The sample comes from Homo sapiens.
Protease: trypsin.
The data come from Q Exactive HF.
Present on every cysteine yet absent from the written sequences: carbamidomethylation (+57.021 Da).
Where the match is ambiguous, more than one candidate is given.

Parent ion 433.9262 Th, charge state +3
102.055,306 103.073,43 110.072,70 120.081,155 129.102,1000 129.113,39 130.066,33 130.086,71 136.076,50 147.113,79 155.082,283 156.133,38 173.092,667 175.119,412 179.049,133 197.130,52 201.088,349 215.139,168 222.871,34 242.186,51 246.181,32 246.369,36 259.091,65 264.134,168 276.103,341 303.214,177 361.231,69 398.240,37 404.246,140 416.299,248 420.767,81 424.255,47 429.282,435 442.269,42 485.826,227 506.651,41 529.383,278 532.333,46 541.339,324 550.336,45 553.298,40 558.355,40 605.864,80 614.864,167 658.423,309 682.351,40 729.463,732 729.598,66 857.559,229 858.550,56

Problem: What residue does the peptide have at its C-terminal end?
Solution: Arginine, written R.

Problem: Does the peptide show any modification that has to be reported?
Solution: No, there is none to report.

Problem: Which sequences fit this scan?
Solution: AEELKAELLKR
ID confidence: 99%

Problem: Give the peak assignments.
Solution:
mz,ion
175.119,y(1)
303.214,y(2)
416.299,y(3)
529.383,y(4)
658.423,y(5)
729.463,y(6)
857.559,y(7)
429.282,y(7)++
485.826,y(8)++
614.864,y(10)++
201.088,b(2)
420.767,y(7)-NH3++
541.339,y(9)-H2O++
605.864,y(10)-H2O++
553.298,b(5)-H2O
173.092,a(2)
242.186,internal LK
259.091,internal EE
442.269,internal ELKA
102.055,imm(E)
129.113,imm(R)

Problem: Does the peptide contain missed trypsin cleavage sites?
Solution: Missed after K5 and K10; count 2.

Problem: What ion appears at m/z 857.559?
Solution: The peak at m/z 857.559 comes from y(7), that is, the last 7 residues (KAELLKR), charge 1+.

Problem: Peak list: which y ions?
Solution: y1, y2, y3, y4, y5, y6, y7, y8 and y10.